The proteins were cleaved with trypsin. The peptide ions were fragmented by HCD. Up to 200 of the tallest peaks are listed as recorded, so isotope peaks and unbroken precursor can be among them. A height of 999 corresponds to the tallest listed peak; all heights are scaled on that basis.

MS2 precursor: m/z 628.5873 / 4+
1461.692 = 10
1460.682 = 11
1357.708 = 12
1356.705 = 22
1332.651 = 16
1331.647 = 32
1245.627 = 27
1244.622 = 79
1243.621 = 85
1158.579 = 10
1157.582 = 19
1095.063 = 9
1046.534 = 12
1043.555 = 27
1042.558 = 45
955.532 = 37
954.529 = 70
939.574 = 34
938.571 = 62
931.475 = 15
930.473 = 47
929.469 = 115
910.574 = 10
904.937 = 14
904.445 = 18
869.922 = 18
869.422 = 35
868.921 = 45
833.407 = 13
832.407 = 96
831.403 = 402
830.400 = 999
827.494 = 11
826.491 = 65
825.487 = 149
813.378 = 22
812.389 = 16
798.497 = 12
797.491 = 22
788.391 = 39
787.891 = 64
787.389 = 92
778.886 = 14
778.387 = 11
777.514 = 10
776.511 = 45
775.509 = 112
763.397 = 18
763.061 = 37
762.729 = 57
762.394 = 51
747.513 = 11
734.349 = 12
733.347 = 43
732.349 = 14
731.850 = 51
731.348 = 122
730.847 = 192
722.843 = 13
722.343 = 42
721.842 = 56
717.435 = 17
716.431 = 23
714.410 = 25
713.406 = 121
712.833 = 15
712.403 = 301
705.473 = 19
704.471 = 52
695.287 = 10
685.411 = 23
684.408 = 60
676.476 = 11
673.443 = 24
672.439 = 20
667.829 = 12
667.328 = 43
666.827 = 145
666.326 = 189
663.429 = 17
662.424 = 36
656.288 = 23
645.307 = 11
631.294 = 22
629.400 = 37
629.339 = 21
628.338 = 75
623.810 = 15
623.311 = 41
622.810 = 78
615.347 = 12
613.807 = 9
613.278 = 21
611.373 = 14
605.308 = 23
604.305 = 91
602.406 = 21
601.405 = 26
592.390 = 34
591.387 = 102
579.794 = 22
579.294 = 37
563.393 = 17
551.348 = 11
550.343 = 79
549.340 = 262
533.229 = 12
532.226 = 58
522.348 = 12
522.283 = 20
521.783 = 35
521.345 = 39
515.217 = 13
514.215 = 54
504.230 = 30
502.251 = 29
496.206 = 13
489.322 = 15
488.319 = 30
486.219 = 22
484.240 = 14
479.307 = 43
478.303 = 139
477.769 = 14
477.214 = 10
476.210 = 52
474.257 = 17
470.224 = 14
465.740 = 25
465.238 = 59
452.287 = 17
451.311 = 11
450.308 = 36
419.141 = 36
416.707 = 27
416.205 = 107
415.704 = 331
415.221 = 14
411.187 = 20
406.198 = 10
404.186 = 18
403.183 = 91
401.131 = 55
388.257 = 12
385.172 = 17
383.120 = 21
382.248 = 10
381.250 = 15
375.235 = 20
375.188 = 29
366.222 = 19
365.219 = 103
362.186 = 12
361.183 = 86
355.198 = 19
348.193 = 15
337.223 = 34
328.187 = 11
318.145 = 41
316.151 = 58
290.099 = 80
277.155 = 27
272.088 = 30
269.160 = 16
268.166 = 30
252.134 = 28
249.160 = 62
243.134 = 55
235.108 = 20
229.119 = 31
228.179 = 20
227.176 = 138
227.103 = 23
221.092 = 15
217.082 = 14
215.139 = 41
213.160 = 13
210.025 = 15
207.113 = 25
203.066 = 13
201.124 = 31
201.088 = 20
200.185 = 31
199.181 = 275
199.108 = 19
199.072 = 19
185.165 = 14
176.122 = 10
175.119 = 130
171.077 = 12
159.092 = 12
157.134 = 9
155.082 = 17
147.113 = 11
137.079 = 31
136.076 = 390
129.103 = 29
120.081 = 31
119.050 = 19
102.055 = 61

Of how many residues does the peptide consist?
Residue count: 23.

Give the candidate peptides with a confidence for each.
ILPPGLLAYLESSDLVPEKDADR (almost certain)

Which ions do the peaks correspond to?
y1 (175.12), y3 (361.18), y4 (476.21), y5 (604.31), y6 (733.35), y7 (830.40), y7++ (415.70), y8 (929.47), y8++ (465.24), y9 (1042.56), y9++ (521.78), y9+++ (348.19), y10 (1157.58), y10++ (579.29), y11++ (622.81), y12 (1331.65), y12++ (666.33), y13 (1460.68), y13++ (730.85), y14++ (787.39), y15++ (868.92), y16++ (904.45), y21+++ (762.39), b2 (227.18), b5 (478.30), b6 (591.39), b7 (704.47), b8 (775.51), b9 (938.57), y7-H2O (812.39), y7-NH3 (813.38), y11-H2O++ (613.81), y13-H2O++ (721.84), y14-H2O++ (778.39), a2 (199.18), a5 (450.31), a6 (563.39), a7 (676.48), a8 (747.51), a9 (910.57), internal PG (155.08), internal LV-CO (185.17), internal ES-H2O (199.07), internal PE-CO (199.11), internal DL-CO (201.12), internal SD (203.07), internal AY-CO (207.11), internal LV (213.16), internal LE-CO (215.14), internal ES (217.08), internal PE (227.10), internal DL (229.12), internal AY (235.11), internal LE (243.13), internal YL-CO (249.16), internal PPG (252.13), internal PGL (268.17), internal SSD-H2O (272.09), internal YL (277.16), internal SSD (290.10), internal SDL (316.15), internal DLV (328.19), internal PEK (355.20), internal LPPG (365.22), internal PGLL (381.25), internal SSDL (403.18), internal YLE (406.20), internal SDLV (415.22), internal ESSD (419.14), internal PGLLA (452.29), internal PEKD (470.22), internal PPGLLA (549.34), internal PGLLAY (615.35), internal PEKDAD (656.29), imm. E (102.06), imm. Y (136.08), imm. Y isotope (137.08), y1 isotope (176.12), a2 isotope (200.19), b2 isotope (228.18), y3 isotope (362.19), internal LPPG isotope (366.22), internal SSDL isotope (404.19), y7++ isotope (416.21), y7++ 2nd isotope (416.71), a5 isotope (451.31), y8++ isotope (465.74), y4 isotope (477.21), b5 isotope (479.31), y9++ isotope (522.28), internal PPGLLA isotope (550.34), internal PPGLLA 2nd isotope (551.35), y10++ isotope (579.79), b6 isotope (592.39), y5 isotope (605.31), y11++ isotope (623.31), y11++ 2nd isotope (623.81), y12++ isotope (666.83), y12++ 2nd isotope (667.33), y12++ 3rd isotope (667.83), b7 isotope (705.47), y13-H2O++ isotope (722.34), y13-H2O++ 2nd isotope (722.84), y13++ isotope (731.35), y13++ 2nd isotope (731.85), y13++ 3rd isotope (732.35), y6 isotope (734.35), y21+++ isotope (762.73), y21+++ 2nd isotope (763.06), y21+++ 3rd isotope (763.40), b8 isotope (776.51), b8 2nd isotope (777.51), y14-H2O++ isotope (778.89), y14++ isotope (787.89), y14++ 2nd isotope (788.39), y7 isotope (831.40), y7 2nd isotope (832.41), y7 3rd isotope (833.41), y15++ isotope (869.42), y15++ 2nd isotope (869.92), y8 isotope (930.47), y8 2nd isotope (931.48), b9 isotope (939.57), y9 isotope (1043.56), y10 isotope (1158.58), y12 isotope (1332.65), y13 isotope (1461.69)

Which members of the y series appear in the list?
y1, y3, y4, y5, y6, y7, y8, y9, y10, y11, y12, y13, y14, y15, y16 and y21.

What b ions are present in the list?
b2, b5, b6, b7, b8 and b9.

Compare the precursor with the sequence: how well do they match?
The error is -2.7 ppm, given a calculated m/z of 628.5890.